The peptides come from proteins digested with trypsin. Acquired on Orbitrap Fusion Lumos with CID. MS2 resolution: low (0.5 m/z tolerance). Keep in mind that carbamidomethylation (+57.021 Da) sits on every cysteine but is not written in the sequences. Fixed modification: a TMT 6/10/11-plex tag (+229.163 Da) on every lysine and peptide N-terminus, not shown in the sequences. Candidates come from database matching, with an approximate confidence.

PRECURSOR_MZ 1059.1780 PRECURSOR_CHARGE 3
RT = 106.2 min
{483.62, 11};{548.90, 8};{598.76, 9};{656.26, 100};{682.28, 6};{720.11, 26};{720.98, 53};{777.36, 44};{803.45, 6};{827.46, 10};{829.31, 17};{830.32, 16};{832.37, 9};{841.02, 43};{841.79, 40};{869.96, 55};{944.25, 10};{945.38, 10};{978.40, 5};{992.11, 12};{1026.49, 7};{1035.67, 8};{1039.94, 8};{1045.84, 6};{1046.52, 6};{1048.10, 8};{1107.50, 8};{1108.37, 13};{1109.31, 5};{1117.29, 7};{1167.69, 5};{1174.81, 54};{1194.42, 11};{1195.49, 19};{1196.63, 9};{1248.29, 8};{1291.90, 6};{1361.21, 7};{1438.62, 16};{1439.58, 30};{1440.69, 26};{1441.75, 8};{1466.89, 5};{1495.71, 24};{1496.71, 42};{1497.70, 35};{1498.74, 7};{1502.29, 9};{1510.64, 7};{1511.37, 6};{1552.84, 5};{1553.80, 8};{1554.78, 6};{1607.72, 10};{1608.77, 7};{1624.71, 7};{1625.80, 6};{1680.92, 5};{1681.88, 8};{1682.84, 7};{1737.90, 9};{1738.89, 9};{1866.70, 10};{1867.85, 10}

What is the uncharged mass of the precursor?
Subtract 1.00728 from the m/z and multiply the result by 3: 3174.512 Da.

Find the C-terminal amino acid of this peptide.
Arginine [R].

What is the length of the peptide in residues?
Its length is 25 residues.

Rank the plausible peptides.
ARPPGQEMVDELQGPFSYDFSYWAR [very strong, 99%]

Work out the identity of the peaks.
682.28 y5; 829.31 y6 +F; 944.25 y7 +D; 1107.50 y8 +Y; 1194.42 y9 +S; 1438.62 y11 +PF; 1495.71 y12 +G; 483.62 b7^2+; 548.90 b8^2+ +M; 1195.49 b9 +V; 598.76 b9^2+; 656.26 b10^2+ +D; 1439.58 b11 +E; 1552.84 b12 +L; 777.36 b12^2+; 1680.92 b13 +Q; 841.02 b13^2+; 1737.90 b14 +G; 803.45 y13-18^2+; 720.11 y11^2+ or b11^2+; 832.37 b13-17^2+ or b13-18^2+; 1196.63 b9 iso1; 1440.69 b11 iso1; 1738.89 b14 iso1

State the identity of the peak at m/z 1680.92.
m/z 1680.92 represents b13, namely the first 13 residues (ARPPGQEMVDELQ), charge 1+.

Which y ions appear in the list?
y5, y6, y7, y8, y9, y11 and y12.

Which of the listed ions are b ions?
b7, b8, b9, b10, b11, b12, b13 and b14.